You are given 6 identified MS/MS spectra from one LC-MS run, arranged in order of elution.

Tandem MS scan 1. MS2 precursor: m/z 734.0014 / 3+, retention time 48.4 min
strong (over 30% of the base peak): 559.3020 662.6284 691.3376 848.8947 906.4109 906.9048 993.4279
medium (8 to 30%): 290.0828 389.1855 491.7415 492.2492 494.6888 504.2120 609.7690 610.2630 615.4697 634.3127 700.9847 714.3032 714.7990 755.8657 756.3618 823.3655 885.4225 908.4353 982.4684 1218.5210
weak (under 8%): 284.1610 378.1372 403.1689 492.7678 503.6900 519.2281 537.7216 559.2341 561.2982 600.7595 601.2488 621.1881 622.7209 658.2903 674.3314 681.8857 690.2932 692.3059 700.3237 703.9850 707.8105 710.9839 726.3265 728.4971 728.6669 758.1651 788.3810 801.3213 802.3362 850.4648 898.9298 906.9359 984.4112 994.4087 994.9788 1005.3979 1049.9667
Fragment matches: 290.0828 [internal-C(pam)D] | 389.1855 [b3] | 491.7415 [y8++] | 504.2120 [b4] | 559.3020 [y4] | 600.7595 [b10-H2O++] | 601.2488 [b10-NH3++] | 609.7690 [b10++] | 634.3127 [y10++] | 658.2903 [b11++] | 662.6284 [y16+++] | 674.3314 [y5] | 690.2932 [b5] | 691.3376 [y12++] | 700.3237 [y17+++] | 755.8657 [y13++] | 756.3618 [y13++ M+1] | 788.3810 [y6] | 801.3213 [b6-H2O] | 848.8947 [y14++] | 885.4225 [y7] | 906.4109 [y15++] | 906.9048 [y15++ M+1] | 982.4684 [y8] | 993.4279 [y16++] | 1049.9667 [y17++] | 1218.5210 [b10]
Interpretation: TIC(pam)DWEGGREPPNDPC(pam)LR (confidence 99%)
Molecular formula: C92H142N28O31S2
Bond coverage: 12 of 17
Precursor neutral mass: 2198.982 Da

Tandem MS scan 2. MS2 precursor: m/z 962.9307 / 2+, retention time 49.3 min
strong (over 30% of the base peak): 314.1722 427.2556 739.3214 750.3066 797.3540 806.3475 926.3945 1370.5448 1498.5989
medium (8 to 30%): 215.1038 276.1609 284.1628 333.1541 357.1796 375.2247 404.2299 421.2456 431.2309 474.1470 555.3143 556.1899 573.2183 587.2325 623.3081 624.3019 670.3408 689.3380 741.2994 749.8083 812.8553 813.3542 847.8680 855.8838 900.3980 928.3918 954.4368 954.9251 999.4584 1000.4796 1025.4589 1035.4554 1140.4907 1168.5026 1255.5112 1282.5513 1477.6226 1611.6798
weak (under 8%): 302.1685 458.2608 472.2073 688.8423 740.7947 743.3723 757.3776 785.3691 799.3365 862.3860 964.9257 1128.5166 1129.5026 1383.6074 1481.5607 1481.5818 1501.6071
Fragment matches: 215.1038 [b2] | 276.1609 [y2] | 314.1722 [b3] | 357.1796 [internal-IQD] | 375.2247 [y3] | 427.2556 [b4] | 458.2608 [y4-CH4SO] | 472.2073 [internal-IQDD] | 474.1470 [internal-QDDD] | 555.3143 [b5] | 623.3081 [y5] | 670.3408 [b6] | 740.7947 [y12-H2O++] | 741.2994 [y12-NH3++] | 749.8083 [y12++] | 750.3066 [y12++ M+1] | 757.3776 [a7] | 785.3691 [b7] | 797.3540 [y6] | 806.3475 [y13++] | 855.8838 [y14++] | 900.3980 [b8] | 926.3945 [y7] | 999.4584 [b9] | 1025.4589 [y8] | 1128.5166 [b10] | 1140.4907 [y9] | 1255.5112 [y10] | 1370.5448 [y11] | 1481.5818 [y12-NH3] | 1498.5989 [y12] | 1611.6798 [y13]
Interpretation: DVVIQDDDVEC(pam)TM(ox)VEK (confidence 99%)
Molecular formula: C78H129N19O33S2
Bond coverage: 12 of 15
Precursor neutral mass: 1923.847 Da

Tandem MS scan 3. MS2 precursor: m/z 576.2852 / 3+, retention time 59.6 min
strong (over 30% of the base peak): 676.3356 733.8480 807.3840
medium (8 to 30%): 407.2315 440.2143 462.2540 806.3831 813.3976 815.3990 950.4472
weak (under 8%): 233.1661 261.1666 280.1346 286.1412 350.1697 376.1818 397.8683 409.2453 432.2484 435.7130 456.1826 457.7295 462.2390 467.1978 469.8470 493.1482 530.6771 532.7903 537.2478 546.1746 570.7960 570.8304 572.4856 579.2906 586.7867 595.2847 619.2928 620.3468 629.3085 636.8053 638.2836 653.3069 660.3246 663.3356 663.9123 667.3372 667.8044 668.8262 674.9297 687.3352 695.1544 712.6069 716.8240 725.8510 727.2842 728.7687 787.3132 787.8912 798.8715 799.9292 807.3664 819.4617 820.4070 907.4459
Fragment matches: 233.1661 [a2] | 376.1818 [b3] | 462.2540 [y3] | 619.2928 [y9-NH3++] | 667.3372 [y10-H2O++] | 676.3356 [y10++] | 733.8480 [y11++] | 798.8715 [y12-NH3++] | 807.3840 [y12++] | 820.4070 [y6] | 907.4459 [b7]
Interpretation: IFDPDRYQMVIC(pam)R (confidence 90%)
Molecular formula: C76H119N21O21S2
Bond coverage: 5 of 12
Precursor neutral mass: 1725.834 Da

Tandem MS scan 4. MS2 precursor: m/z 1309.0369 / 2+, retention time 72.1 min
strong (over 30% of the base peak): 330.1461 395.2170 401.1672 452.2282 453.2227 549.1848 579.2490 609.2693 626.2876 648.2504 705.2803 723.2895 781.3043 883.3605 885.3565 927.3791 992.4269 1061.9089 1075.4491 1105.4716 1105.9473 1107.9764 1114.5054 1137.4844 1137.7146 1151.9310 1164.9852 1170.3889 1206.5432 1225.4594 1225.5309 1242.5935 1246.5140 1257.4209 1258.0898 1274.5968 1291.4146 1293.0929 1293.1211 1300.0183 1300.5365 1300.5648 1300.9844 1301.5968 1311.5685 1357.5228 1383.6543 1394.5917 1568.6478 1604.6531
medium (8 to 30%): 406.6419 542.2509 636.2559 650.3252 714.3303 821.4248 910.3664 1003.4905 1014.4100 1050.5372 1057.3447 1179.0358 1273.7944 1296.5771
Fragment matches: 452.2282 [y4] | 579.2490 [b6] | 609.2693 [y6-NH3] | 626.2876 [y6] | 636.2559 [b7] | 705.2803 [b8-H2O] | 723.2895 [b8] | 910.3664 [y17-H2O++] | 927.3791 [b10] | 1014.4100 [b11] | 1105.9473 [y22++] | 1137.4844 [y11] | 1246.5140 [b13] | 1300.0183 [p-H2O++] | 1300.5365 [p-NH3++]
Interpretation: GSFDATGSGFSMTFSSSSYSSSGYGR (confidence 90%)
Molecular formula: C111H157N29O43S
Bond coverage: 10 of 25
Precursor neutral mass: 2616.059 Da

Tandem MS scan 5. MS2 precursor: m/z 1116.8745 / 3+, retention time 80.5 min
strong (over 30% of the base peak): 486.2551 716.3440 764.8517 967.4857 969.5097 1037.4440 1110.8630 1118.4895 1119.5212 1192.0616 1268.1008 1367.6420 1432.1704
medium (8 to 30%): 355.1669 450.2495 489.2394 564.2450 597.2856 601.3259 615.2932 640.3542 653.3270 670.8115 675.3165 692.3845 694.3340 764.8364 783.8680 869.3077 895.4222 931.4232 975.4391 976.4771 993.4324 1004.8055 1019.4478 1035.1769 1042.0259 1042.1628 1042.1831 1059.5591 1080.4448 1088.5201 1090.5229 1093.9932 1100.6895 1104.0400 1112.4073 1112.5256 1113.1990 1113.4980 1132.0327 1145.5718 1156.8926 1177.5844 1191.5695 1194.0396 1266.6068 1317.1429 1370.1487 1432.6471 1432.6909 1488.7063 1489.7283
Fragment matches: 355.1669 [b4-H2O] | 486.2551 [b5] | 597.2856 [b6-H2O] | 615.2932 [b6] | 716.3440 [b7] | 895.4222 [y17++] | 931.4232 [b9] | 967.4857 [y10] | 1088.5201 [y21++] | 1110.8630 [p-H2O+++] | 1191.5695 [b22++] | 1192.0616 [b22++ M+1] | 1266.6068 [y24++] | 1317.1429 [y25++] | 1367.6420 [y26++] | 1432.1704 [y27++] | 1488.7063 [b14]
Interpretation: LDGSLETTNEILDSASHDC(pam)PLVTQTYGAAAGK (confidence 90%)
Molecular formula: C141H226N38O54S
Bond coverage: 9 of 31
Precursor neutral mass: 3347.602 Da

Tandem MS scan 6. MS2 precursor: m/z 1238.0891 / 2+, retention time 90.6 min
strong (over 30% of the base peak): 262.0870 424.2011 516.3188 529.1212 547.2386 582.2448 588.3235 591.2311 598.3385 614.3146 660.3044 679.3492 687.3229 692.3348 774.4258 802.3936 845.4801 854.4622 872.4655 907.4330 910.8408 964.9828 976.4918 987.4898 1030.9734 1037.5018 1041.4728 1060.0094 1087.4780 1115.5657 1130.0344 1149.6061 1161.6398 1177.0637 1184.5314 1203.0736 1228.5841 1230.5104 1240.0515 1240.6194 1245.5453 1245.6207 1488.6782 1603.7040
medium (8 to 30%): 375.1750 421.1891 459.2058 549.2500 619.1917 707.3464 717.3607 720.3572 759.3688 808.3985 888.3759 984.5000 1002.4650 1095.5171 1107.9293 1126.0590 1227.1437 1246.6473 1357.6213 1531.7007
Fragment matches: 547.2386 [b4] | 660.3044 [b5] | 687.3229 [y12-H2O++] | 802.3936 [y7] | 854.4622 [b7-H2O] | 872.4655 [b7] | 964.9828 [y17++] | 987.4898 [b8] | 1095.5171 [y19++] | 1488.6782 [y13] | 1603.7040 [y14]
Interpretation: VWC(pam)SIIVDPFPSEESPDNIEK (confidence 90%)
Molecular formula: C111H167N25O37S
Bond coverage: 6 of 20
Precursor neutral mass: 2474.164 Da

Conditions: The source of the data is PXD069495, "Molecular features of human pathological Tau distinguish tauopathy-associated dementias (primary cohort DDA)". The analysed material came from Homo sapiens. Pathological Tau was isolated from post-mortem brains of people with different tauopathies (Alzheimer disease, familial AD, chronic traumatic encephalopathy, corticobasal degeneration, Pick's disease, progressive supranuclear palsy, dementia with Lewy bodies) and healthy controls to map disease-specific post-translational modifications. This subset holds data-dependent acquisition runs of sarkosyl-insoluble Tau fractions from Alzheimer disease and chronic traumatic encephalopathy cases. Sample conditions: material: cerebral cortex; clinical group: chronic traumatic encephalopathy; extract: sarkosyl-insoluble fraction. Digested with trypsin. Instrument for these spectra: timsTOF Pro.